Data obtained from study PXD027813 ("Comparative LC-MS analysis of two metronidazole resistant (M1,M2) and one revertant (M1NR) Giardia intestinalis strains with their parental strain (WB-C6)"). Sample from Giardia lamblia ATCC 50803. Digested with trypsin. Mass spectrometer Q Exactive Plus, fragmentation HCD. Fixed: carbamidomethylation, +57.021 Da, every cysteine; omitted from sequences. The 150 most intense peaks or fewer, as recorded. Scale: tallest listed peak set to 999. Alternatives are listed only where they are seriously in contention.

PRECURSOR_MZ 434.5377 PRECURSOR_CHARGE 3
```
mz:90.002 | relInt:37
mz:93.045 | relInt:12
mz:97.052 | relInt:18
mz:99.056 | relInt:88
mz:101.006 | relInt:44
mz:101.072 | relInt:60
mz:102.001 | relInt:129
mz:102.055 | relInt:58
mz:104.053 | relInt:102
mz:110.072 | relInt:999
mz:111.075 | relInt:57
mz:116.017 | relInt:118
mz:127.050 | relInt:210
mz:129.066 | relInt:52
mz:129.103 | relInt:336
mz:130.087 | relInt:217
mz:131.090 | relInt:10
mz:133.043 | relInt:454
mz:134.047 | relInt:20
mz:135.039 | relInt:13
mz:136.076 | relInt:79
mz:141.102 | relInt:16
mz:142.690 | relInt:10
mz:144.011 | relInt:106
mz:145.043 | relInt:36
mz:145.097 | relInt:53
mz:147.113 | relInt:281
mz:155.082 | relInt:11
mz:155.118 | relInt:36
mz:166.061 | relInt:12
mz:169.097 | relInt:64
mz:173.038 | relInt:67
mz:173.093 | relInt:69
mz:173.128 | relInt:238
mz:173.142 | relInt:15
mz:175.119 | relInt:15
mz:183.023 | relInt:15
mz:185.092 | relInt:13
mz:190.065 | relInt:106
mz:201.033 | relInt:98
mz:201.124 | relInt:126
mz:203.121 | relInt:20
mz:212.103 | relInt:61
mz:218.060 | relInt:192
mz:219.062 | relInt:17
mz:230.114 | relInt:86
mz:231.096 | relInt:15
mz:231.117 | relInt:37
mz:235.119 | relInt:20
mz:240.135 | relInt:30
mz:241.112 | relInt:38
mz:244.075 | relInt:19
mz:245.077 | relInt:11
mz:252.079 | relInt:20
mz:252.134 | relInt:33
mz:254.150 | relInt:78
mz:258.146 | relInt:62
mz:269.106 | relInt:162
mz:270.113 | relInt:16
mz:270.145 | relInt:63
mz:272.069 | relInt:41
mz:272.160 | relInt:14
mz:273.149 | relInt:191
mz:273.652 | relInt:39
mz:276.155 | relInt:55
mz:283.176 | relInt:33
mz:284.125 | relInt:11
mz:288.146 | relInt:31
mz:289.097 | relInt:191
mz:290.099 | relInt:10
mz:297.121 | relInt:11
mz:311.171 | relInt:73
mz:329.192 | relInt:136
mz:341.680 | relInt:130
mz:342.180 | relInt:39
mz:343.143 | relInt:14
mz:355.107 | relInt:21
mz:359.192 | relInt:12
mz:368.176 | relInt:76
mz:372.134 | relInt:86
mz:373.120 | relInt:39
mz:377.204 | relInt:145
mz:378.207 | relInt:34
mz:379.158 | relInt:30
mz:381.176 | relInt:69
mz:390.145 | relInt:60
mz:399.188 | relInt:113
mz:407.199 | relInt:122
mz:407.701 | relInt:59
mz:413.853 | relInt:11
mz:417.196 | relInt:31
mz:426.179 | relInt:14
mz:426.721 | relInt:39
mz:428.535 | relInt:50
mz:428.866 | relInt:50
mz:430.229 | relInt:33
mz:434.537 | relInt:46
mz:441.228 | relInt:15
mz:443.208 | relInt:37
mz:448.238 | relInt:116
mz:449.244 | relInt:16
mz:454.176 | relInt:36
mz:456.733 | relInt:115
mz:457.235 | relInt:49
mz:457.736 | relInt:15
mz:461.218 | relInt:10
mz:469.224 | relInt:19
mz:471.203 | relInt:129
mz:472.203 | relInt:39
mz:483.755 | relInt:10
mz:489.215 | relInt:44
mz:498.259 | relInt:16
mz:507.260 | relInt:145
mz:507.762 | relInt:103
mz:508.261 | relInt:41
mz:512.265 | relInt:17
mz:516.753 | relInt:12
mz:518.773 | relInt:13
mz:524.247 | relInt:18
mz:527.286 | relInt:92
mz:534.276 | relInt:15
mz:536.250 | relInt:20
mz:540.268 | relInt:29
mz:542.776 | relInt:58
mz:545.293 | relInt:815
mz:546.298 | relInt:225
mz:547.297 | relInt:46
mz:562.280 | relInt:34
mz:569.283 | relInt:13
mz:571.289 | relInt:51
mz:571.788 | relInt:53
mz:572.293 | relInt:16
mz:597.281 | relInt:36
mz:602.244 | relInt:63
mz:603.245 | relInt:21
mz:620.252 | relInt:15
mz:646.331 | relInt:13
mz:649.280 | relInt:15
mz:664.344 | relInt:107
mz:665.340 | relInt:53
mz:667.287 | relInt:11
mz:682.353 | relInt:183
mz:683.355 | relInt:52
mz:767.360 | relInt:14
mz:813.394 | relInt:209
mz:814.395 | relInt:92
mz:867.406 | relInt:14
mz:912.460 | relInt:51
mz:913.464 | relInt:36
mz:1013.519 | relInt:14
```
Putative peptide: CGATVMHPATEK (high, 99%)
Mods: only the fixed ones; Formula: C53H88N16O18S2; Share of listed intensity explained: 80%; Bonds covered: 11 of 11; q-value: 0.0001; Source protein: Superoxide reductase (Desulfoferredoxin) (GL50803_0061550, A0A644EY12); Location: 34-45; Organism: Giardia intestinalis; Neutral mass: 1300.591 Da
Fragment assignments: 101.072 -> internal GA-CO | 102.055 -> E immonium | 104.053 -> M immonium | 110.072 -> H immonium | 111.075 -> H immonium isotope | 129.066 -> internal GA | 129.103 -> y1-H2O | 130.087 -> y1-NH3 | 131.090 -> y1-NH3 isotope | 133.043 -> a1 | 134.047 -> a1 isotope | 141.102 -> internal PA-CO | 145.097 -> internal AT-CO | 147.113 -> y1 | 155.082 -> internal AT-H2O | 169.097 -> internal PA | 173.093 -> internal AT | 173.128 -> internal TV-CO | 190.065 -> a2 | 201.124 -> internal TV | 203.121 -> internal VM-CO | 212.103 -> internal GAT-H2O | 218.060 -> b2 | 219.062 -> b2 isotope | 230.114 -> internal GAT | 231.096 -> internal TE | 231.117 -> internal VM | 235.119 -> internal HP | 241.112 -> internal MH-CO | 252.134 -> internal PAT-H2O | 254.150 -> internal ATV-H2O | 258.146 -> y2-H2O | 269.106 -> internal MH | 270.145 -> internal PAT | 272.160 -> internal ATV | 273.149 -> y5 2+ | 273.652 -> y5 2+ isotope | 276.155 -> y2 | 289.097 -> b3 | 290.099 -> b3 isotope | 341.680 -> y6 2+ | 342.180 -> y6 2+ isotope | 359.192 -> y3-H2O | 368.176 -> internal VMH | 372.134 -> b4-H2O | 377.204 -> y3 | 378.207 -> y3 isotope | 379.158 -> b7 2+ | 390.145 -> b4 | 399.188 -> internal PATE | 407.199 -> y7 2+ | 407.701 -> y7 2+ isotope | 428.535 -> p-H2O 3+ | 428.866 -> p-H2O 3+ isotope | 430.229 -> y4-H2O | 434.537 -> p 3+ | 448.238 -> y4 | 449.244 -> y4 isotope | 456.733 -> y8 2+ | 457.235 -> y8 2+ isotope | 457.736 -> y8 2+ 2nd isotope | 461.218 -> a5 | 469.224 -> internal TVMH | 471.203 -> b5-H2O | 472.203 -> b5-H2O isotope | 489.215 -> b5 | 498.259 -> y9-H2O 2+ | 507.260 -> y9 2+ | 507.762 -> y9 2+ isotope | 508.261 -> y9 2+ 2nd isotope | 527.286 -> y5-H2O | 542.776 -> y10 2+ | 545.293 -> y5 | 546.298 -> y5 isotope | 547.297 -> y5 2nd isotope | 562.280 -> y11-H2O 2+ | 571.289 -> y11 2+ | 571.788 -> y11 2+ isotope | 572.293 -> y11 2+ 2nd isotope | 602.244 -> b6-H2O | 603.245 -> b6-H2O isotope | 620.252 -> b6 | 664.344 -> y6-H2O | 682.353 -> y6 | 683.355 -> y6 isotope | 813.394 -> y7 | 814.395 -> y7 isotope | 912.460 -> y8 | 913.464 -> y8 isotope | 1013.519 -> y9